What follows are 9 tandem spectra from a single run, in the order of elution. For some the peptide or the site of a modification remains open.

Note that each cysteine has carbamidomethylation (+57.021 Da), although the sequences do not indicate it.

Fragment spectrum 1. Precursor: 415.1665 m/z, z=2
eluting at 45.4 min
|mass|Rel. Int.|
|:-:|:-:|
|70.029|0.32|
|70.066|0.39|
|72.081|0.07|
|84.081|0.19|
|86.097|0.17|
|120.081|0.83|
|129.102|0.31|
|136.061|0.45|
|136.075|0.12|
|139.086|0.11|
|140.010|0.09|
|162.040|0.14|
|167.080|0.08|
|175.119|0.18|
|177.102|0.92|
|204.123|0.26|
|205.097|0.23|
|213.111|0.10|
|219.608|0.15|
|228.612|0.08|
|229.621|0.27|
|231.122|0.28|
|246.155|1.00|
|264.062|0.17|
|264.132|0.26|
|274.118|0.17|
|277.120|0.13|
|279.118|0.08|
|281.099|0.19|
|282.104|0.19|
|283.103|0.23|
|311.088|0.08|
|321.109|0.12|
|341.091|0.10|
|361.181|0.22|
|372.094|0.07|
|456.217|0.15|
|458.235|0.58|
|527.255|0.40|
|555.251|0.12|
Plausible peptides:
1. GFS(ph)PDAR, 99%
Theoretical neutral mass: 828.3167 Da
Mass error: +2.1 ppm
Stretches of unproven order: G1-F2
Identified fragments: 246.155 y2, 177.102 a2, 120.081 immonium F, 458.235 y4, 527.255 y5-H3PO4, 70.066 immonium P, 229.621 y4^2, 264.132 y5-H3PO4^2, 205.097 b2, 361.181 y3, 175.119 y1, 274.118 b3-H3PO4, 372.094 b3

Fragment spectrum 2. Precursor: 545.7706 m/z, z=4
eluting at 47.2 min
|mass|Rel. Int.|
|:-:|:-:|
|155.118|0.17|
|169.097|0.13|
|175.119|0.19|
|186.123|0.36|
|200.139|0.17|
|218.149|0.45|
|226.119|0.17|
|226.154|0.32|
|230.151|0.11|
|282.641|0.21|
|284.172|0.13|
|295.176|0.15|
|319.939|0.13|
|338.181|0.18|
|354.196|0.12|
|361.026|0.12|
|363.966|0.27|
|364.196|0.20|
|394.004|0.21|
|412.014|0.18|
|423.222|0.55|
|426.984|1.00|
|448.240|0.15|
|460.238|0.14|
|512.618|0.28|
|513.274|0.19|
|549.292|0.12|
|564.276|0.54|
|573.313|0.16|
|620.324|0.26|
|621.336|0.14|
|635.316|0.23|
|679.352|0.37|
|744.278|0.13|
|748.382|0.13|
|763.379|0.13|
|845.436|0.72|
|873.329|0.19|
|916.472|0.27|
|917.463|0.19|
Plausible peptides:
1. GKSASS(ph)PKPDTKAPQATTEAK, 60%
2. GKSAS(ph)SPKPDTKAPQATTEAK, 20%
3. GKS(ph)ASSPKPDTKAPQATTEAK, 15%
Identified fragments (best match): 845.436 y8, 423.222 y8^2, 218.149 y2, 679.352 y13^2, 186.123 b2, 916.472 y9, 620.324 y6, 200.139 y2-H2O, 573.313 y11^2, 448.240 y4, 748.382 y7, 169.097 b2-NH3, 549.292 y5

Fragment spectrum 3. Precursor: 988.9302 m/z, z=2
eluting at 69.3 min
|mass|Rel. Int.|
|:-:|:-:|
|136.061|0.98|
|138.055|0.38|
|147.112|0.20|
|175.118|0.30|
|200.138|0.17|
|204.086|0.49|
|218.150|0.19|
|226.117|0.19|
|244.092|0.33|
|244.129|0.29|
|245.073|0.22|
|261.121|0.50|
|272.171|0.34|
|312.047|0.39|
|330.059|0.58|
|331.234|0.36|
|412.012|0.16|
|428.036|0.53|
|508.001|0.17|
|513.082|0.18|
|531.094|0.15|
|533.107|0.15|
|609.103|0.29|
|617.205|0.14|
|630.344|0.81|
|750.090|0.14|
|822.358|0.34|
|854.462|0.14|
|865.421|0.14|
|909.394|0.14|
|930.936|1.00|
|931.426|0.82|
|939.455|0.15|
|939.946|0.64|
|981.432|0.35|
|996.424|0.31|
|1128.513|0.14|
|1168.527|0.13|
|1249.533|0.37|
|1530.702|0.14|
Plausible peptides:
1. KDSFSQESSPSS(ph)PSDLAK, 85%
2. KDSFSQESSPS(ph)SPSDLAK, 5%
Theoretical neutral mass: 1975.8412 Da
Mass error: +2.4 ppm
Stretches of unproven order: K1-D2, S3-E7, P10-S12, P13-D15
Identified fragments (best match): 630.344 y6, 939.946 p-H3PO4^2, 1249.533 b12-H3PO4, 331.234 y3, 981.432 y9, 822.358 b7, 996.424 b9, 244.129 b2, 147.112 y1, 226.117 b2-H2O, 218.150 y2, 200.138 y2-H2O, 909.394 b8

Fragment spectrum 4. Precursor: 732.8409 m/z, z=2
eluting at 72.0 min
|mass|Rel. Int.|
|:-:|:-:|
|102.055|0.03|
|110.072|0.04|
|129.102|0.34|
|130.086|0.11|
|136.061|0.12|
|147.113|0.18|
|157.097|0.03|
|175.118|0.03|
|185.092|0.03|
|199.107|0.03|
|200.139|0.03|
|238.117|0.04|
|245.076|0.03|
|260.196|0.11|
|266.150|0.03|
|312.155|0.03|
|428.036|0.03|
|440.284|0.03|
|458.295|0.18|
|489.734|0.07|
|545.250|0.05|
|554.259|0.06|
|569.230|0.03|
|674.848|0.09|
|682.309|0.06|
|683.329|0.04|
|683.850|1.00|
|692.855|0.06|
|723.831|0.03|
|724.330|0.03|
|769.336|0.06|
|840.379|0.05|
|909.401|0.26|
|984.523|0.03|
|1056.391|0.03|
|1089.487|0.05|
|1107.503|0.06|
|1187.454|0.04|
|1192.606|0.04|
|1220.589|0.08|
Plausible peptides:
1. (pyro)-QDRGELSAS(ph)PTLK, 99%
Theoretical neutral mass: 1463.6657 Da
Mass error: +1.0 ppm
Stretches of unproven order: Q1-E5, P10-T11
Identified fragments: 683.850 p-H3PO4^2, 129.102 y1-H2O, 909.401 b9-H3PO4, 147.113 y1, 458.295 y4, 260.196 y2, 130.086 y1-NH3, 1220.589 b12-H3PO4, 682.309 b6, 554.259 b11-H3PO4^2, 1107.503 b11-H3PO4, 769.336 b7, 840.379 b8, 1187.454 b11-H2O, 724.330 p-NH3^2, 723.831 p-H2O^2, 102.055 immonium E, 440.284 y4-H2O, 569.230 b5, 199.107 internal PT, 984.523 y10-H3PO4

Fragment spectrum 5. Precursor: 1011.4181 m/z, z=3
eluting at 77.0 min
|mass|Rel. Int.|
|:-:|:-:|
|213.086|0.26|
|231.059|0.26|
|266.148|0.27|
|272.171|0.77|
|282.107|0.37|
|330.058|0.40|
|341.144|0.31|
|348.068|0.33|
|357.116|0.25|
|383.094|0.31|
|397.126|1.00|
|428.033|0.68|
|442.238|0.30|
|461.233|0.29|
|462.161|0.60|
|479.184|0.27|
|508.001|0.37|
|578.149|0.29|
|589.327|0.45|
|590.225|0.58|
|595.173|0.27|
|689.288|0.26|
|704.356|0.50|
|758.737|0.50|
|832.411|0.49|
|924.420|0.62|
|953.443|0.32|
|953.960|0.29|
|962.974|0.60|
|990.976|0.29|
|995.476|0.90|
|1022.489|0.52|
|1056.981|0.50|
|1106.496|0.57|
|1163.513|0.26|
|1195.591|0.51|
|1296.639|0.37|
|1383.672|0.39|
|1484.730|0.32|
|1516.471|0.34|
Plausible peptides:
1. QSS(ph)PDQVS(ph)PVSEM(ox)TSTSLYQDKQEGK, 80%
2. QS(ph)SPDQVS(ph)PVSEM(ox)TSTSLYQDKQEGK, 15%
Identified fragments (best match): 995.476 y8, 924.420 y16^2, 1022.489 y18^2, 1195.591 y10, 1056.981 y19-H3PO4^2, 704.356 y6, 832.411 y7, 589.327 y5, 1383.672 y12, 1296.639 y11, 1484.730 y13, 383.094 b3, 341.144 internal PDQ, 578.149 b5-NH3, 461.233 y4, 595.173 b5

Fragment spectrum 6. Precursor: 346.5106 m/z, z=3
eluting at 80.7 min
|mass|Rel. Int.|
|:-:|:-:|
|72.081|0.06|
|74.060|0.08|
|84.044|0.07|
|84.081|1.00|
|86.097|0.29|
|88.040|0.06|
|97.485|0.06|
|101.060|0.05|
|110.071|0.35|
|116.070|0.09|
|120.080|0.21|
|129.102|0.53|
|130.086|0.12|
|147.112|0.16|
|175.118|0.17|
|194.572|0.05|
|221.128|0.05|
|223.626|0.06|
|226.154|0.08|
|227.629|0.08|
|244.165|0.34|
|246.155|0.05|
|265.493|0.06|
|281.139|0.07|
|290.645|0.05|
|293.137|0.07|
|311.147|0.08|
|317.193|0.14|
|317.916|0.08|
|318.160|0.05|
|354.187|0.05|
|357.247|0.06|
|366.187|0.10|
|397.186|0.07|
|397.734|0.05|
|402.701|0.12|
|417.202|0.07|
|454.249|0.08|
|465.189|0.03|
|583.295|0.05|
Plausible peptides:
1. KSHT(ph)FLPK, 45%
2. KS(ph)HTFLPK, 40%
Identified fragments (best match): 84.081 immonium K-NH3, 129.102 y1-H2O, 110.071 immonium H, 244.165 y2, 86.097 immonium L/I, 120.080 immonium F, 147.112 y1, 402.701 y6-H2O^2, 130.086 y1-NH3, 74.060 y1^2, 226.154 y2-H2O, 357.247 y3, 583.295 b5-H3PO4

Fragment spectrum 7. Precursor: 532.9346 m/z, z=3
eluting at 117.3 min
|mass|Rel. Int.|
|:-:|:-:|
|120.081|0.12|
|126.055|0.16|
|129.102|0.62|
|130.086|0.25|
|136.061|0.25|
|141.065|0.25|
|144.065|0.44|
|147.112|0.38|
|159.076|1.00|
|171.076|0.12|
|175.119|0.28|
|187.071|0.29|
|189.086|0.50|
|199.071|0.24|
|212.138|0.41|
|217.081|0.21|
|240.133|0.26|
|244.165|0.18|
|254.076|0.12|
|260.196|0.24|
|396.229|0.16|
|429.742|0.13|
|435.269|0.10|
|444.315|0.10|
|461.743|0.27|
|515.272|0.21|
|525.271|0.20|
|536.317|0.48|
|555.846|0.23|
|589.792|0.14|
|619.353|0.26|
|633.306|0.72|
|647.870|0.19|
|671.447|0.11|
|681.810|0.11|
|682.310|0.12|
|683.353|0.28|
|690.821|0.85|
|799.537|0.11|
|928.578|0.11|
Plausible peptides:
1. DADSS(ph)IEKQVALLK, 90%
2. DADS(ph)SIEKQVALLK, 10%
Theoretical neutral mass: 1595.7808 Da
Mass error: +0.8 ppm
Stretches of unproven order: D1-A2, D3-I6, Q9-V10, A11-L12
Identified fragments (best match): 159.076 a2, 129.102 y1-H2O, 147.112 y1, 187.071 b2, 130.086 y1-NH3, 260.196 y2, 555.846 y10-H3PO4^2, 671.447 y6, 928.578 y8, 799.537 y7, 444.315 y4

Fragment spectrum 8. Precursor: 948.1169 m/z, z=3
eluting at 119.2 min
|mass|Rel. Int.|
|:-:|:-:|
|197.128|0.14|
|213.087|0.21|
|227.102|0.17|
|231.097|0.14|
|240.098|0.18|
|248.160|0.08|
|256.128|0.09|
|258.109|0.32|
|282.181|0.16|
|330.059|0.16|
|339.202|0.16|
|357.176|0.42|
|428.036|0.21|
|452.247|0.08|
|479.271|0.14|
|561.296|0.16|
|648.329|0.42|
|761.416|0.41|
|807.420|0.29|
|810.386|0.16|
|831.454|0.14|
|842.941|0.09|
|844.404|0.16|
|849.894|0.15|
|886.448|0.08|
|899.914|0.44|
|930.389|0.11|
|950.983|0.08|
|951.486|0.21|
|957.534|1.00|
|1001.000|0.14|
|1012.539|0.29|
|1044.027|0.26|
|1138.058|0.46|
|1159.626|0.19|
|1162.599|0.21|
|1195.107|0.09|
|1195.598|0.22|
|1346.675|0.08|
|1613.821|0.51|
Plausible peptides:
1. TSS(ph)VLGMSVESAPAVEEEKGEELKQK, 45%
2. T(ph)SSVLGMSVESAPAVEEEKGEELKQK, 25%
3. TS(ph)SVLGMSVESAPAVEEEKGEELKQK, 20%
Identified fragments (best match): 1613.821 y14, 1138.058 y21^2, 357.176 b4-H3PO4, 258.109 b3-H3PO4, 807.420 y14^2, 1044.027 y19^2, 339.202 internal APAV, 831.454 y7, 256.128 internal SAP, 842.941 y15^2, 950.983 y17^2, 886.448 y16^2, 1346.675 y11

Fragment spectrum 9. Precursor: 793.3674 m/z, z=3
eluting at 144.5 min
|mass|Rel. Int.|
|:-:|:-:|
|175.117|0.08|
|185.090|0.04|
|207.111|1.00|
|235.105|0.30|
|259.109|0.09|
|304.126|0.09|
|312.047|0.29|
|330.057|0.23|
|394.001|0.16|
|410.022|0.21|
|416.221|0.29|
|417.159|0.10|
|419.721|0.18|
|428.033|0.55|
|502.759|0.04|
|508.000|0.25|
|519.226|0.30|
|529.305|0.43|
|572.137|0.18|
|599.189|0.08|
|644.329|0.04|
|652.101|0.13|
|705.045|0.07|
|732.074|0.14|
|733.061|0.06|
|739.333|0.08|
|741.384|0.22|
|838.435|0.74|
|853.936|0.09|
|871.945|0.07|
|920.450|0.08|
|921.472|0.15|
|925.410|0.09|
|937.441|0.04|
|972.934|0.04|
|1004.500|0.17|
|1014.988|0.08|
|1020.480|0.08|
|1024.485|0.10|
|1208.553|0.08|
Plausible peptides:
1. SFSTGADLGHWVTT(ph)PPDIPGSR, 75%
2. SFSTGADLGHWVT(ph)TPPDIPGSR, 5%
Identified fragments (best match): 207.111 a2, 838.435 y8, 529.305 y5, 235.105 b2, 416.221 y4, 741.384 y7, 419.721 y8^2, 921.472 y9-H3PO4, 304.126 b3-H2O, 175.117 y1, 644.329 y6

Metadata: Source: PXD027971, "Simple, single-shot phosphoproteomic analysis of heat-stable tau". Organisms in this study: Macaca mulatta and Rattus norvegicus. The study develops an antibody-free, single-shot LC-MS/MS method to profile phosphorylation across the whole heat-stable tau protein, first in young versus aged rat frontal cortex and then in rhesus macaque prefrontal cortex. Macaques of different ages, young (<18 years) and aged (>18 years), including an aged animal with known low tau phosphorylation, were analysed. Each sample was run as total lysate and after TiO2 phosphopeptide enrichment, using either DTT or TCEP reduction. Recorded for this sample: material: dorsolateral prefrontal cortex; time: 28.6 years of age; age group: aged; extract: heat-stable fraction, TiO2 phosphopeptide enrichment. Protein cleavage by trypsin. Instrument for these spectra: Q Exactive.